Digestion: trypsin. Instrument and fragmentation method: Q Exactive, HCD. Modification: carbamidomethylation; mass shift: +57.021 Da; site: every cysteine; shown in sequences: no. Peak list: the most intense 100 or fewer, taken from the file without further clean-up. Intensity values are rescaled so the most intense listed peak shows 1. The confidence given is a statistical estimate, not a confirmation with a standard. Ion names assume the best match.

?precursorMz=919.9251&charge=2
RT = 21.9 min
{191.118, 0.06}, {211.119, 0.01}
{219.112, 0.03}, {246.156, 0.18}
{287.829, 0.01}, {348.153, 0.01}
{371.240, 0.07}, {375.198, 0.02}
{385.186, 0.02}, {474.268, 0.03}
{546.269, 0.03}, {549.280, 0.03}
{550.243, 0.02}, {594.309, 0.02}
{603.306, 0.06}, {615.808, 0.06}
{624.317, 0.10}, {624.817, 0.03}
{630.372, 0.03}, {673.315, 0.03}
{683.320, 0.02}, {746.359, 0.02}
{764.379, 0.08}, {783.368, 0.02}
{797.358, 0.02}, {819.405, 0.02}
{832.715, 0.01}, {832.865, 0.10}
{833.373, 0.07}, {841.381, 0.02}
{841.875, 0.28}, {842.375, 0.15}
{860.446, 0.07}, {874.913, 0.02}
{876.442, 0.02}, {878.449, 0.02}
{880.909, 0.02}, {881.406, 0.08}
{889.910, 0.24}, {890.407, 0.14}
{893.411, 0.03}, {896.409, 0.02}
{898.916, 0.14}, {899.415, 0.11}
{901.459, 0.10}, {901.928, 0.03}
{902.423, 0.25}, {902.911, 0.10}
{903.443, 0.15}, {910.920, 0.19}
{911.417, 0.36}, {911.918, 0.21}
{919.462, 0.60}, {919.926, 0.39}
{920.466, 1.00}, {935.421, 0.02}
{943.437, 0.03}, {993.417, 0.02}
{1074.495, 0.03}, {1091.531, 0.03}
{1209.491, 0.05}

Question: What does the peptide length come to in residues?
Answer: Residues: 15.

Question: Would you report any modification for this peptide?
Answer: No modification to report.

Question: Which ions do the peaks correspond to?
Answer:
246.156,y2
375.198,y3
474.268,y4
630.372,y5
1091.531,y9
546.269,y9^2
624.317,y10^2
746.359,y12^2
219.112,b2
348.153,b3
993.417,b8
1209.491,b10
797.358,b13^2
832.865,b14^2
1074.495,y9-NH3
615.808,y10-NH3^2
673.315,y11-NH3^2
191.118,a2
910.920,prec-H2O^2
911.417,prec-NH3^2
919.926,prec^2
624.817,y10^2 isotope
833.373,b14^2 isotope
911.918,prec-NH3^2 isotope

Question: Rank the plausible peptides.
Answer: FAEEDRMNSERVEAR [0.99]